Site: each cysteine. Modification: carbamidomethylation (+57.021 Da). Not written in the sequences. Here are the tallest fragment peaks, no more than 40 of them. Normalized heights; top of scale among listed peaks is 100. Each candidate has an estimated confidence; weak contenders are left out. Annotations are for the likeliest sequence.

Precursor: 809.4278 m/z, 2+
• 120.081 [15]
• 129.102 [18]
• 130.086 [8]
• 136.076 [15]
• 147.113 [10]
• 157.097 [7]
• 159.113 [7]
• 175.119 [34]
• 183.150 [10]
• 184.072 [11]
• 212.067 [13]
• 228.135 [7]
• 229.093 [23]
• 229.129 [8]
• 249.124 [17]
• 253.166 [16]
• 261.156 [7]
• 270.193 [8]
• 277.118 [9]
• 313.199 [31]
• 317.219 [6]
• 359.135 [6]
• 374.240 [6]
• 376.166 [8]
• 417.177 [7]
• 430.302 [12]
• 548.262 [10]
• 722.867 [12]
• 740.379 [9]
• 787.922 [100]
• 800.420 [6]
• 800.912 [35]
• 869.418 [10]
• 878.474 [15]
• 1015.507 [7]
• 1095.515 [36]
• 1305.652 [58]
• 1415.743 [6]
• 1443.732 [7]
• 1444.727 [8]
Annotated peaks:
m/z 175.119: y1 +R
m/z 740.379: y6
m/z 869.418: y7 +E
m/z 1095.515: y9 +PE
m/z 548.262: y9²⁺
m/z 1305.652: y11 +PL
m/z 157.097: b1 +(+43.01)-I
m/z 313.199: b2 +R
m/z 878.474: b7
m/z 1443.732: b12
m/z 229.129: y2-NH3
m/z 1444.727: y12-NH3
m/z 722.867: y12-NH3²⁺
m/z 129.102: a1
m/z 1415.743: a12
m/z 800.420: precursor-H2O²⁺
m/z 800.912: precursor-NH3²⁺
m/z 136.076: immonium Y
Best hit: (+43.01)-IRPLPEEMLSYAR, confident
Modified residues: carbamylation on the N-terminus
Formula: C71H116N20O21S
Calculated monoisotopic mass: 1616.8345 Da
Precursor mass error: +4.1 ppm
Protein: Exosome complex component 10 (EXOSC10, Q01780)
Order taken from the database: P3-L4, P5-E6, M8-A12

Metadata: The sample originates from Homo sapiens. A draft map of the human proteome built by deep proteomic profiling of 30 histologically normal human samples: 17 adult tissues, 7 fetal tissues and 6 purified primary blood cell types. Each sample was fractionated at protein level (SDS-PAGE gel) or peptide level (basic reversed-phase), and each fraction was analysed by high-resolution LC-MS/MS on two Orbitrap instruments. Conditions of this sample: clinical group: histologically normal; time: adult; material: CD4+ T cells; extract: basic reversed-phase peptide fractionation; method: basic reversed-phase fractionation, LTQ Orbitrap Elite; fraction: 18. The peptides come from proteins digested with trypsin. Method used for fragmentation: HCD.